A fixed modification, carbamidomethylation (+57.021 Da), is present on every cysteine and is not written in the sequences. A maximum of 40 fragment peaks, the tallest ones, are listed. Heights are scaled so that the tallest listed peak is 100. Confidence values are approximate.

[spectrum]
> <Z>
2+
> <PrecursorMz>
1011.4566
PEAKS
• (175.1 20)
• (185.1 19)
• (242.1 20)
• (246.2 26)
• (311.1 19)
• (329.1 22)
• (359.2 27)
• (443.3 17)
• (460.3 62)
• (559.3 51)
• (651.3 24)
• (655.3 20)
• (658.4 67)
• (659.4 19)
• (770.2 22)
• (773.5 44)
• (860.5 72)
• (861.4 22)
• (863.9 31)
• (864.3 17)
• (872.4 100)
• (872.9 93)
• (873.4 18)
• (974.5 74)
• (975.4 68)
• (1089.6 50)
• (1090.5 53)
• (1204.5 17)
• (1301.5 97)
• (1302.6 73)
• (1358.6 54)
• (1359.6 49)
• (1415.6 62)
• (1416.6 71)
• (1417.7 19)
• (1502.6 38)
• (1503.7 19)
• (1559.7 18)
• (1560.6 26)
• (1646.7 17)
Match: YDPSGSGGPDDNSDVVTIAR (near certain, 99%)
Theoretical neutral mass: 2020.8974 Da | Share of listed intensity explained: 68% | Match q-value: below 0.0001 | Protein match: Hemolysin-type calcium-binding region (Tery_1355, Q116A6) | Organism: Trichodesmium erythraeum | Measured neutral mass: 2020.899 Da | Stretches of unproven order: Y1-D2
Explained peaks: y1 = 175.1, y2 = 246.2, y3 = 359.2, y4 = 460.3, y5 = 559.3, y6 = 658.4, y7 = 773.5, y8 = 860.5, y9 = 974.5, y10 = 1089.6, y11 = 1204.5, y12 = 1301.5, y12++ = 651.3, y13 = 1358.6, y14 = 1415.6, y15 = 1502.6, y16 = 1559.7, y17 = 1646.7, y18++ = 872.4, y4-NH3 = 443.3, y6 isotope = 659.4, y8 isotope = 861.4, y12 isotope = 1302.6, y13 isotope = 1359.6, y15 isotope = 1503.7

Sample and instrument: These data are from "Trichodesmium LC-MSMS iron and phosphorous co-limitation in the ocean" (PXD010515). Sample origin: Trichodesmium erythraeum IMS101. Experimental condition: strain: IMS101. Digestion protease: trypsin. Instrument | Orbitrap Fusion. Fragment masses are of low resolution, good to about 0.5 m/z.